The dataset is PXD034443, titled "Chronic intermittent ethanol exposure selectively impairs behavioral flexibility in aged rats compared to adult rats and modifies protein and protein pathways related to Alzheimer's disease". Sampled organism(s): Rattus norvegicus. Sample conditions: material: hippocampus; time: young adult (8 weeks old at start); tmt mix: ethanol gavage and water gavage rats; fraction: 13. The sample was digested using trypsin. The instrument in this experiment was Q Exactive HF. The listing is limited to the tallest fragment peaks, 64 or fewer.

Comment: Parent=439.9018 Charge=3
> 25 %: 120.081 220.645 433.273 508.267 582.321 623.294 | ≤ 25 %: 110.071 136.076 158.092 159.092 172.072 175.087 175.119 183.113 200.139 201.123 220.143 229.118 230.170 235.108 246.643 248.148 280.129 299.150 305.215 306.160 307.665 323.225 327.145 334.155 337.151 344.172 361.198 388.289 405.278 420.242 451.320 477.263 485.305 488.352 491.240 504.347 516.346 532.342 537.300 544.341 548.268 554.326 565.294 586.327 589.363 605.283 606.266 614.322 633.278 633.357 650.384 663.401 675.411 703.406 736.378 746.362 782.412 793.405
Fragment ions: F immonium 120.081, Y immonium 136.076, y1-NH3 158.092, W immonium 159.092, y1 175.119, internal LD-CO 201.123, internal LD 229.118, intact tag 305.215, internal FW-CO 306.160, internal FW 334.155, y2-NH3 344.172, y2 361.198, y3-NH3 491.240, y3 508.267, a2 554.326, b2-NH3 565.294, b2 582.321, y4-H2O 605.283, y4-NH3 606.266, y4 623.294, y5 736.378, b4-NH3 793.405
Sequence: [TMTpro]-YNLDFWR [99%]
Modifications: a TMTpro tag on the N-terminus; Formula: C57[13C]7H89N13[15N]2O15; Theoretical neutral mass: 1316.6838 Da; Precursor mass error: -0.2 ppm; Matched intensity: 46%; Bonds covered: 5 of 6; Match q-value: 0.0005; From protein: GDP-L-fucose synthase (Gfus, G3V762); Protein's organism: Rattus norvegicus; Residues whose order the peaks leave open: Y1-N2